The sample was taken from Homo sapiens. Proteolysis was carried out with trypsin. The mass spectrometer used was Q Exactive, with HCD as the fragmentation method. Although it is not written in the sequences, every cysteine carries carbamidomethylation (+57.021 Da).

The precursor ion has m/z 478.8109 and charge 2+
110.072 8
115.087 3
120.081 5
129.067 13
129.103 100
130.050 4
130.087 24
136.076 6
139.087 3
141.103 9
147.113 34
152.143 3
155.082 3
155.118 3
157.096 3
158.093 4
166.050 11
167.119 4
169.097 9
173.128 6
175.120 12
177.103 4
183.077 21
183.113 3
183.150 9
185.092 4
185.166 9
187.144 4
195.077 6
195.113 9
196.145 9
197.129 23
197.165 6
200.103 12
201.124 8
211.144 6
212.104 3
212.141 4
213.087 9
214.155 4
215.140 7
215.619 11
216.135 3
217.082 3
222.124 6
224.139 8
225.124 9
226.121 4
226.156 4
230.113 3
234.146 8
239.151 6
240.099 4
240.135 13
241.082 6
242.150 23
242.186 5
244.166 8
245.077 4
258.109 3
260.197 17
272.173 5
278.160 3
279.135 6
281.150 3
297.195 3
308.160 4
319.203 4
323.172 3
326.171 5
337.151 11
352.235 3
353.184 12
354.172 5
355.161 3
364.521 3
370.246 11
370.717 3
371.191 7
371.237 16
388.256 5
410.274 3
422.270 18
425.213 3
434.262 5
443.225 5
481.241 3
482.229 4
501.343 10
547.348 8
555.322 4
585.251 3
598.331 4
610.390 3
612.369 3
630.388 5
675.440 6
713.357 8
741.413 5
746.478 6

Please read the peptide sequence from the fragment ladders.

The precursor, m/z 478.8109 with charge state 2+, has neutral mass 955.607 Da.

We read the y series from the C-terminus, starting from water plus a proton (19.018):
y1 147.113: +128.095 = K
y2 234.146: +87.033 = S
y4 434.262: +200.116 = a gap (could be L/I + S, or T + V, in either order)
y5 547.348: +113.086 = L/I
y6 675.440: +128.092 = K
y7 746.478: +71.038 = A
Remainder from the last y ion to MH+: 210.14 = a gap (could be L/I + P, in either order)

In the b series, reading runs from the N-terminus and begins at a proton (1.007):
b2 211.144: +210.137 = a gap (could be L/I + P, in either order)
b4 410.274: +199.130 = a gap (could be A + K, in either order)
b6 610.390: +200.116 = a gap (could be L/I + S, or T + V, in either order)
(MH+ - H2O) less the final b ion: 328.21 = a gap of unknown composition

From b 610.390, y 434.262 and the neutral mass: 87.03 = S
From b 610.390, y 234.146 and the neutral mass: 113.09 = L/I

Combined: [210.137]AKLSLSK. These steps give only the mass of each gap. Read L as L or I.

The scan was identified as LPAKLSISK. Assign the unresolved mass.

LP accounts for the 210.137 gap (calc. 210.137).
Peptide mass: 955.607 Da (calculated).

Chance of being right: 99%
Peak annotations:
mz,ion
129.103,y1-H2O+
130.087,y1-NH3+
147.113,y1+
183.150,a2+
197.129,b4-NH3++
211.144,b2+
216.135,y2-H2O+
234.146,y2+
410.274,b4+
422.270,y8++
434.262,y4+
547.348,y5+
610.390,b6+
675.440,y6+
746.478,y7+